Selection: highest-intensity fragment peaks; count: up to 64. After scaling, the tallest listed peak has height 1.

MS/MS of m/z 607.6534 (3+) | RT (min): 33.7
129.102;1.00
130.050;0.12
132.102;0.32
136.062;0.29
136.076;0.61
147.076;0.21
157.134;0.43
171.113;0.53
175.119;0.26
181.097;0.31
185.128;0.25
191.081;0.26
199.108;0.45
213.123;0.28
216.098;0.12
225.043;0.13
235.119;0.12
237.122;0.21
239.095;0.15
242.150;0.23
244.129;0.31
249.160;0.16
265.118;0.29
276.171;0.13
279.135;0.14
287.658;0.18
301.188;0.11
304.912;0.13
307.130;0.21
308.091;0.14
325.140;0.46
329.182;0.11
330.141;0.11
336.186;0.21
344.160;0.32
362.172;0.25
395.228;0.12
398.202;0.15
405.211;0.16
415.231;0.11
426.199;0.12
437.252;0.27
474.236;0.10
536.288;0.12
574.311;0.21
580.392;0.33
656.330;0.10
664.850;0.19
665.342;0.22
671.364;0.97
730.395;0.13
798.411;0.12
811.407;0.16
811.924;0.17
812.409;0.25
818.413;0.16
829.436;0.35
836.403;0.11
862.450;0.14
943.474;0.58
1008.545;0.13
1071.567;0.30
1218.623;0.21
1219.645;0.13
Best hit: PTYLQFKNGTPHYVR
Confidence in the match: 99%
Modified residues: none
Elemental formula: C85H125N23O22
Theoretical neutral mass: 1819.9370 Da
Precursor mass error: +0.8 ppm
Intensity explained: 52%
Cleavages seen: 10 of 14
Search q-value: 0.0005
Neutral mass: 1819.938 Da
Labelled peaks: 671.364: y5 | 136.076: immonium Y | 943.474: y8 | 171.113: a2 | 199.108: b2 | 829.436: y7 | 344.160: b3-18 | 181.097: b2-18 | 1071.567: y9 | 265.118: int. TY | 437.252: y3 | 175.119: y1 | 812.409: y7-17 | 362.172: b3 | 242.150: int. LQ | 665.342: y11-17^2 | 237.122: int. TY-28 | 574.311: y4 | 336.186: y5^2 | 664.850: y11-18^2 | 287.658: y4^2 | 811.924: y13^2 | 405.211: int. YLQ | 862.450: y14^2 | 730.395: y12^2 | 276.171: int. FK | 536.288: y9^2 | 235.119: int. PH

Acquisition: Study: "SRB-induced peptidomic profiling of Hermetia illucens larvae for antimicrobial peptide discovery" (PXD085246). Sample organism: Hermetia illucens. Recorded for this sample: material: whole larvae; time: fifth-instar larvae, 24 h after challenge; treatment: untreated control; extract: 8 M urea lysate, ultrafiltration filtrate (peptides). The peptides were not produced by a protease digestion step. The measurements used Q Exactive HF-X as the mass spectrometer and HCD for fragmentation.